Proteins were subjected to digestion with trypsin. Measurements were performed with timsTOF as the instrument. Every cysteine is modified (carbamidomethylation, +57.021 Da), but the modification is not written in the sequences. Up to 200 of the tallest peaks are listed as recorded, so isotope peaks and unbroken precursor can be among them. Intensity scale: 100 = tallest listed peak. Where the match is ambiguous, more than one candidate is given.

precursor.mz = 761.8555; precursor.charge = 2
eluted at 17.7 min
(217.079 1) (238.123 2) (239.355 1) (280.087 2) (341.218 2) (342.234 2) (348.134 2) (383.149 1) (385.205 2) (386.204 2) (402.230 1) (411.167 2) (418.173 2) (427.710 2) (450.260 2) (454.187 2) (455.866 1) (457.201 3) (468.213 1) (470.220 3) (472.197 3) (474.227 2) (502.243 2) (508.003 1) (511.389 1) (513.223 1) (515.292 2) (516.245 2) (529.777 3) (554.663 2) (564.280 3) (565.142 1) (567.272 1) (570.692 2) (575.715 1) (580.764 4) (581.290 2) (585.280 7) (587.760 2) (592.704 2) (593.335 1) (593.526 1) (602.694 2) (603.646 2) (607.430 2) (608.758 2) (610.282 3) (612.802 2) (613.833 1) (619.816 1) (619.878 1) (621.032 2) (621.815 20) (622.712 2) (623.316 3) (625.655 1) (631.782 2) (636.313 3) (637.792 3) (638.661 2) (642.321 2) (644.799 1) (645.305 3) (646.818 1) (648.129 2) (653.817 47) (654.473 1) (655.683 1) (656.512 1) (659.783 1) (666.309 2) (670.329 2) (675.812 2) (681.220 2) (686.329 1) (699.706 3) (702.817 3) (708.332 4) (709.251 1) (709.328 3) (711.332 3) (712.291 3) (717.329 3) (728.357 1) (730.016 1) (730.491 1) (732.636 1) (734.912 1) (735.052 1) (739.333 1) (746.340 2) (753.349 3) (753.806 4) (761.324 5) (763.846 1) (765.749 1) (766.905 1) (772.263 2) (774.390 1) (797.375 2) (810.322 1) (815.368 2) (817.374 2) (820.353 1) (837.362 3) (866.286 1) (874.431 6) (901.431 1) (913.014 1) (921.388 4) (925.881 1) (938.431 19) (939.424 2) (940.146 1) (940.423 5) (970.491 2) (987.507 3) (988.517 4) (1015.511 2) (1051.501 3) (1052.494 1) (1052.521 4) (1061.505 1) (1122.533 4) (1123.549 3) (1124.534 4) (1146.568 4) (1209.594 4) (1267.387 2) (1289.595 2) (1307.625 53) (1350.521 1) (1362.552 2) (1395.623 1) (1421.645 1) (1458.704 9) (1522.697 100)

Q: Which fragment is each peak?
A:
* 708.332 = y5
* 837.362 = y6 +E
* 938.431 = y7 +T
* 1051.501 = y8 +L
* 1122.533 = y9 +A
* 1209.594 = y10 +S
* 653.817 = y11(2+) +P
* 1421.645 = y12 +D
* 711.332 = y12(2+)
* 217.079 = b2 +TD
* 472.197 = b5 +PSA
* 585.280 = b6 +L
* 686.329 = b7 +T
* 815.368 = b8 +E
* 515.292 = y4-64
* 820.353 = y6-17
* 921.388 = y7-17
* 987.507 = y8-64
* 1289.595 = y11-17
* 621.815 = y11-64(2+)
* 644.799 = y11-18(2+)
* 645.305 = y11-17(2+)
* 702.817 = y12-17(2+)
* 383.149 = b4-18
* 454.187 = b5-18
* 567.272 = b6-18
* 797.375 = b8-18
* 753.349 = prec-17(2+)
* 1522.697 = prec

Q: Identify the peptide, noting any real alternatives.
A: TDPSALTEEEM(ox)RK
Estimated confidence: 0.99

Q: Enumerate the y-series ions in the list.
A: y5, y6, y7, y8, y9, y10, y11 and y12.